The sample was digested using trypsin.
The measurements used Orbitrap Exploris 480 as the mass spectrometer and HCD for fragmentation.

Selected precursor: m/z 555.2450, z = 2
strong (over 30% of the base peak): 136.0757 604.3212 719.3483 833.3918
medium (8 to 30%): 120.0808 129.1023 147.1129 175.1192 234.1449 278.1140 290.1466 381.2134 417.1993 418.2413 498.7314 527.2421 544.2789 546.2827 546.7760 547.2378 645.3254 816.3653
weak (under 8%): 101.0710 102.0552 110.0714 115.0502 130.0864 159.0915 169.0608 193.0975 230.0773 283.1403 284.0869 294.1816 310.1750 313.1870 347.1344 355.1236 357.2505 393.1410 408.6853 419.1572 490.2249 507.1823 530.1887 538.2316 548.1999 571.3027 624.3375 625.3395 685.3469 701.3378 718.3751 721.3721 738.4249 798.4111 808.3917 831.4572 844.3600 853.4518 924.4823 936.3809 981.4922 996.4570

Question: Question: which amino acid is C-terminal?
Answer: Lysine, written K.

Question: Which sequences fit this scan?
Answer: EGDYTYFSK
Certainty: 99%

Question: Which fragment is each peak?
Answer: {"imm. Y": 136.0757, "y1-H2O": 129.1023, "y5": 645.3254, "y4": 544.2789, "y1": 147.1129, "y2": 234.1449, "y3": 381.2134, "imm. F": 120.0808, "y1-NH3": 130.0864, "b2-H2O": 169.0608, "y6": 808.3917, "a1": 102.0552, "b3-H2O": 284.0869, "b5-H2O": 548.1999}